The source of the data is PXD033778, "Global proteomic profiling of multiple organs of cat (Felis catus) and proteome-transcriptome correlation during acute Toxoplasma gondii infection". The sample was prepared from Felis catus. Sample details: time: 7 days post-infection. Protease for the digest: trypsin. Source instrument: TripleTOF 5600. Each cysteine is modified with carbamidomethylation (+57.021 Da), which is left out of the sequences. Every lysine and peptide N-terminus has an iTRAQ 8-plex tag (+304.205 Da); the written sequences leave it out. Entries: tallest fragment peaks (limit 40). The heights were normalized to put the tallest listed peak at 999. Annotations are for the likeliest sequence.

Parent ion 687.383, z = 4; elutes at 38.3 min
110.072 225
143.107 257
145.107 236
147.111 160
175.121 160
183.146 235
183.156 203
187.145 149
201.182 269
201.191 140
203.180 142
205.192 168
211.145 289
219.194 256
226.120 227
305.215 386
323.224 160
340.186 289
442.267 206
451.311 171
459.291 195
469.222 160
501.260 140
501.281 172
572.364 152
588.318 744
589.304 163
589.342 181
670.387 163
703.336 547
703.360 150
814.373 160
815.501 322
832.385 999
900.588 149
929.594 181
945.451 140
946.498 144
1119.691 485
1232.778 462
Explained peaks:
- y1 +R, 175.121
- y4 +PQT, 501.281
- y5 +S, 588.318
- y6 +D, 703.336
- y7 +E, 832.385
- y8 +L, 945.451
- b2 +PG, 459.291
- b3 +I, 572.364
- b5 +DK, 1119.691
- b6 +L, 1232.778
- y7-H2O, 814.373
- int. LP, 211.145
- int. PQ, 226.120
- int. PIE, 340.186
- whole tag, 305.215
Shortlist:
  PGIDKLPIEETLEDSPQTR, confident, 99%
Modified residues: only the fixed ones | Formula: C106[13C]14H200N30[15N]2O40 | Calculated monoisotopic mass: 2745.5010 Da | Matched intensity: 53% | Source protein: Adaptor protein, phosphotyrosine interacting with PH domain and leucine zipper 1 (APPL1, A0ABI7ZPM7) | Measured neutral mass: 2745.503 Da